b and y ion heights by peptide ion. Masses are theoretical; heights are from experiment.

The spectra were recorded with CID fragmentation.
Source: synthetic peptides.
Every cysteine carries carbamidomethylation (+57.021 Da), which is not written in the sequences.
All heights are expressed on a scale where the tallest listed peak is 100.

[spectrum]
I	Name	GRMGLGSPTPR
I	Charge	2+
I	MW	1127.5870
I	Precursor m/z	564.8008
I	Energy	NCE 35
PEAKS
moz=175.119, I=16, assignment=y1
moz=214.130, I=18, assignment=b2
moz=258.142, I=7, assignment=b5 2+
moz=272.172, I=22, assignment=y2
moz=279.156, I=1, assignment=y5 2+
moz=330.168, I=4, assignment=b7 2+
moz=345.170, I=6, assignment=b3
moz=364.208, I=3, assignment=y7 2+
moz=373.219, I=5, assignment=y3
moz=402.192, I=5, assignment=b4
moz=429.219, I=7, assignment=b9 2+
moz=458.239, I=10, assignment=y9 2+
moz=470.272, I=52, assignment=y4
moz=477.745, I=9, assignment=b10 2+
moz=515.276, I=17, assignment=b5
moz=536.290, I=100, assignment=y10 2+
moz=557.304, I=28, assignment=y5
moz=572.297, I=11, assignment=b6
moz=614.326, I=85, assignment=y6
moz=659.329, I=35, assignment=b7
moz=727.410, I=28, assignment=y7
moz=756.382, I=7, assignment=b8
moz=784.431, I=62, assignment=y8
moz=857.430, I=85, assignment=b9
moz=915.472, I=82, assignment=y9
moz=954.483, I=13, assignment=b10
moz=1071.573, I=1, assignment=y10

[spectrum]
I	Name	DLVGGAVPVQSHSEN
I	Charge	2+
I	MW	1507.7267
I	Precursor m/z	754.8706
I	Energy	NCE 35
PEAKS
moz=229.118, I=1, assignment=b2
moz=262.103, I=1, assignment=y2
moz=328.187, I=2, assignment=b3
moz=349.135, I=1, assignment=y3
moz=385.208, I=1, assignment=b4
moz=442.230, I=1, assignment=b5
moz=449.207, I=1, assignment=y8 2+
moz=486.194, I=1, assignment=y4
moz=513.267, I=13, assignment=b6
moz=534.259, I=1, assignment=y10 2+
moz=562.770, I=1, assignment=y11 2+
moz=573.226, I=4, assignment=y5
moz=591.281, I=6, assignment=y12 2+
moz=612.335, I=39, assignment=b7
moz=640.815, I=12, assignment=y13 2+
moz=688.844, I=8, assignment=b14 2+
moz=697.357, I=1, assignment=y14 2+
moz=701.285, I=4, assignment=y6
moz=709.388, I=1, assignment=b8
moz=800.353, I=1, assignment=y7
moz=808.456, I=2, assignment=b9
moz=897.406, I=100, assignment=y8
moz=936.515, I=3, assignment=b10
moz=996.474, I=16, assignment=y9
moz=1023.547, I=1, assignment=b11
moz=1067.512, I=3, assignment=y10
moz=1124.533, I=4, assignment=y11
moz=1160.606, I=1, assignment=b12
moz=1181.555, I=13, assignment=y12
moz=1247.638, I=1, assignment=b13
moz=1280.623, I=1, assignment=y13
moz=1376.680, I=1, assignment=b14

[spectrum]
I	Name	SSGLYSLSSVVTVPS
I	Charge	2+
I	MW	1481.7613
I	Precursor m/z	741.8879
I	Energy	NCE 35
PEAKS
moz=232.093, I=1, assignment=b3
moz=302.171, I=3, assignment=y3
moz=345.177, I=1, assignment=b4
moz=403.219, I=7, assignment=y4
moz=502.287, I=12, assignment=y5
moz=508.240, I=4, assignment=b5
moz=595.272, I=3, assignment=b6
moz=601.356, I=3, assignment=y6
moz=688.388, I=14, assignment=y7
moz=708.356, I=6, assignment=b7
moz=775.420, I=5, assignment=y8
moz=795.388, I=4, assignment=b8
moz=882.420, I=2, assignment=b9
moz=888.504, I=1, assignment=y9
moz=975.536, I=5, assignment=y10
moz=981.489, I=16, assignment=b10
moz=1080.557, I=22, assignment=b11
moz=1138.599, I=1, assignment=y11
moz=1181.605, I=7, assignment=b12
moz=1251.683, I=1, assignment=y12
moz=1280.673, I=100, assignment=b13
moz=1377.726, I=1, assignment=b14

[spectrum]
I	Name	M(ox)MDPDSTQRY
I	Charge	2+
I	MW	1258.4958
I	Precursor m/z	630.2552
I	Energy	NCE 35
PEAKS
moz=182.081, I=1, assignment=y1
moz=279.083, I=30, assignment=b2
moz=327.664, I=1, assignment=y5 2+
moz=338.182, I=8, assignment=y2
moz=385.177, I=1, assignment=y6 2+
moz=394.110, I=45, assignment=b3
moz=433.704, I=6, assignment=y7 2+
moz=466.241, I=8, assignment=y3
moz=491.163, I=5, assignment=b4
moz=491.217, I=5, assignment=y8 2+
moz=539.718, I=36, assignment=b9 2+
moz=556.737, I=1, assignment=y9 2+
moz=567.289, I=10, assignment=y4
moz=606.190, I=8, assignment=b5
moz=654.321, I=13, assignment=y5
moz=693.222, I=4, assignment=b6
moz=769.348, I=3, assignment=y6
moz=794.270, I=4, assignment=b7
moz=866.400, I=100, assignment=y7
moz=922.328, I=4, assignment=b8
moz=981.427, I=31, assignment=y8
moz=1078.429, I=1, assignment=b9
moz=1112.468, I=2, assignment=y9

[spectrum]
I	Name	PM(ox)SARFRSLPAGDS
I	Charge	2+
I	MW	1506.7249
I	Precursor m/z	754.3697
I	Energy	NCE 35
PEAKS
moz=221.077, I=1, assignment=y2
moz=245.095, I=1, assignment=b2
moz=278.098, I=1, assignment=y3
moz=332.127, I=1, assignment=b3
moz=349.135, I=1, assignment=y4
moz=403.165, I=1, assignment=b4
moz=431.721, I=1, assignment=b7 2+
moz=446.188, I=11, assignment=y5
moz=475.237, I=1, assignment=b8 2+
moz=475.241, I=1, assignment=y9 2+
moz=531.779, I=3, assignment=b9 2+
moz=553.291, I=1, assignment=y10 2+
moz=559.266, I=4, assignment=b5
moz=559.272, I=4, assignment=y6
moz=580.306, I=1, assignment=b10 2+
moz=588.810, I=3, assignment=y11 2+
moz=632.326, I=6, assignment=y12 2+
moz=644.335, I=3, assignment=b12 2+
moz=646.304, I=1, assignment=y7
moz=701.848, I=100, assignment=b13 2+
moz=705.843, I=2, assignment=y13 2+
moz=706.334, I=2, assignment=b6
moz=802.405, I=1, assignment=y8
moz=862.435, I=2, assignment=b7
moz=949.467, I=4, assignment=b8
moz=949.474, I=4, assignment=y9
moz=1062.551, I=2, assignment=b9
moz=1105.575, I=1, assignment=y10
moz=1159.604, I=1, assignment=b10
moz=1176.612, I=1, assignment=y11
moz=1230.641, I=1, assignment=b11
moz=1263.644, I=1, assignment=y12